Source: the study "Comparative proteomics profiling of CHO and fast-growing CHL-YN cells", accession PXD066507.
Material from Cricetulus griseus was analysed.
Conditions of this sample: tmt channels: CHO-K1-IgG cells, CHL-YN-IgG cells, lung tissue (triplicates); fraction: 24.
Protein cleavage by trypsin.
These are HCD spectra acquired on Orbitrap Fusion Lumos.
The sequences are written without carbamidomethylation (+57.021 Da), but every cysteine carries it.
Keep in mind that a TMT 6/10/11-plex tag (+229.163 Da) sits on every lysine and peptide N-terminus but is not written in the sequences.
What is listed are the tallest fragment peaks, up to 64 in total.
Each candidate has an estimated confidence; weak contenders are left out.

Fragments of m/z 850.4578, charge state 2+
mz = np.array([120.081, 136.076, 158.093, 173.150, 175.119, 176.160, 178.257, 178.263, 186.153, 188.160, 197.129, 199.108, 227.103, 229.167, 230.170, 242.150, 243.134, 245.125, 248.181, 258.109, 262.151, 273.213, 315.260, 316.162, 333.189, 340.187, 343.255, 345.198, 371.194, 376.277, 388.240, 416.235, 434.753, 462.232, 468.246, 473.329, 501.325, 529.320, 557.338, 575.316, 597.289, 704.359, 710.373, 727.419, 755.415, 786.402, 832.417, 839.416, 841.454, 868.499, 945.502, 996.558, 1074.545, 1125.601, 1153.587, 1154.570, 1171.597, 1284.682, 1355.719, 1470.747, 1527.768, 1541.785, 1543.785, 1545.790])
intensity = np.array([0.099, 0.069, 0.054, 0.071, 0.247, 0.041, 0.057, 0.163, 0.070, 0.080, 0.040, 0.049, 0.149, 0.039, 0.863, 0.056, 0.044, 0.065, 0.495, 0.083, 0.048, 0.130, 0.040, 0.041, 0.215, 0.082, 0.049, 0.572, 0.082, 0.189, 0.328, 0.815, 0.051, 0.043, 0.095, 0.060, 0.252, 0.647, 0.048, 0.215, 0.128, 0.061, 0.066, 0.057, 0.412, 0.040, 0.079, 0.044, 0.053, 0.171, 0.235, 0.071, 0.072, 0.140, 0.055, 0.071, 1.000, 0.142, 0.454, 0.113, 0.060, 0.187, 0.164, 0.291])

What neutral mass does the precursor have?
M = (m/z − 1.00728) × 2 = 1698.901 Da.

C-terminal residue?
R (arginine).

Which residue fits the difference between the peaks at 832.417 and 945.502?
The separation is 113.085, consistent with leucine or isoleucine (L/I) at residue mass 113.084.

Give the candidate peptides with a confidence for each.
{"DALPELQELEASR": "99%"}

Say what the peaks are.
y1-NH3 158.093, y1 175.119, int. PE-CO 199.108, int. PE 227.103, intact tag 230.170, int. LQ 242.150, int. EL 243.134, y2-NH3 245.125, int. QE 258.109, y2 262.151, y3-NH3 316.162, y3 333.189, int. LPE 340.187, b1 345.198, int. ELQ 371.194, a2 388.240, b2 416.235, y4 462.232, int. PELQ 468.246, a3 501.325, b3 529.320, y5 575.316, int. PELQE 597.289, y6 704.359, int. PELQEL 710.373, a5 727.419, b5 755.415, y7 832.417, precursor-H2O²⁺ 841.454, b6 868.499, y8 945.502, b7 996.558, y9 1074.545, b8 1125.601, y10-H2O 1153.587, y10-NH3 1154.570, y10 1171.597, y11 1284.682, y12 1355.719